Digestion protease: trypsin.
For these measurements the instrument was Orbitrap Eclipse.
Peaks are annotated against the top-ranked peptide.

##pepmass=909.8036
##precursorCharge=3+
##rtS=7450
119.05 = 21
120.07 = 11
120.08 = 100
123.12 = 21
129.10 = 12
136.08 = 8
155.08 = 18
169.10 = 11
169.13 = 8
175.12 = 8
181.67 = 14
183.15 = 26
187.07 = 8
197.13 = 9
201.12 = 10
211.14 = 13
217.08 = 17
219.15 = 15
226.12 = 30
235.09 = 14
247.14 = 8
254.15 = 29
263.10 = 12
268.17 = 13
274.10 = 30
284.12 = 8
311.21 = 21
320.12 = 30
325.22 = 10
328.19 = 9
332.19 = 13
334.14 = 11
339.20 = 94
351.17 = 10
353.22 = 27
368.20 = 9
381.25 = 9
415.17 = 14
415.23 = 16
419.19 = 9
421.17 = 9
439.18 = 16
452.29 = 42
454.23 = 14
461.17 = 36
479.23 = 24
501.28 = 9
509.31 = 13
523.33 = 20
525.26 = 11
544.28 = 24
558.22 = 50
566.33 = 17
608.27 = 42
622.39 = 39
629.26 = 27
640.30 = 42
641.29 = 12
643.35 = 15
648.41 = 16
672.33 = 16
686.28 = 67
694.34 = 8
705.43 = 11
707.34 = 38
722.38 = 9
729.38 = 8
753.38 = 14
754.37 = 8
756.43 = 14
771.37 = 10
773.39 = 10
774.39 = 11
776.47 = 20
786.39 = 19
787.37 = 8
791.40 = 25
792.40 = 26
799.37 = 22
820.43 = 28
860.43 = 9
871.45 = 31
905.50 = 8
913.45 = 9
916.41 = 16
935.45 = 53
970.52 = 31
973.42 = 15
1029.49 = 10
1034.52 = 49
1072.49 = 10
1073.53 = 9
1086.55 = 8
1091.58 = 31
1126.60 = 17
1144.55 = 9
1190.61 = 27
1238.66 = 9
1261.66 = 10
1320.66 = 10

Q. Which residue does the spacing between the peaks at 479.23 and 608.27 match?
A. The gap is 129.04, which matches glutamate (E), residue mass 129.04.

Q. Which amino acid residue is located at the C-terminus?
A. That is lysine (K).

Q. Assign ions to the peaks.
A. 120.08 = imm(F), 129.10 = y1-H2O, 201.12 = y2-NH3, 254.15 = PVG internal, 268.17 = b3, 328.19 = VDL internal, 332.19 = y3, 334.14 = ADF internal, 339.20 = PIQ internal, 381.25 = b4, 415.23 = y4-CH4SO, 452.29 = PIQL internal, 454.23 = PVGAE internal, 479.23 = y4, 509.31 = b5, 544.28 = y5-CH4SO, 608.27 = y5, 622.39 = b6, 643.35 = y6-CH4SO, 648.41 = PIQLPV internal, 707.34 = y6, 756.43 = y7-CH4SO, 820.43 = y7, 871.45 = y8-CH4SO, 935.45 = y8, 970.52 = y9-CH4SO, 1034.52 = y9, 1190.61 = y11, 1261.66 = b13

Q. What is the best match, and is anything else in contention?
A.
* AVPIQLPVGAEADFEGVVDLVEM(+15.99)NAK: 99%

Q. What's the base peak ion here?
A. You are looking at imm(F) at m/z 120.08, which corresponds to the immonium ion of phenylalanine.

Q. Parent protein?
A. Elongation factor G (fusA, P9WNM7), residues 162 to 187.

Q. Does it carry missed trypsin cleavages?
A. No, none.

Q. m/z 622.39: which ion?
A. The peak at m/z 622.39 is assigned to b6, which represents the first 6 residues (AVPIQL), charge 1+.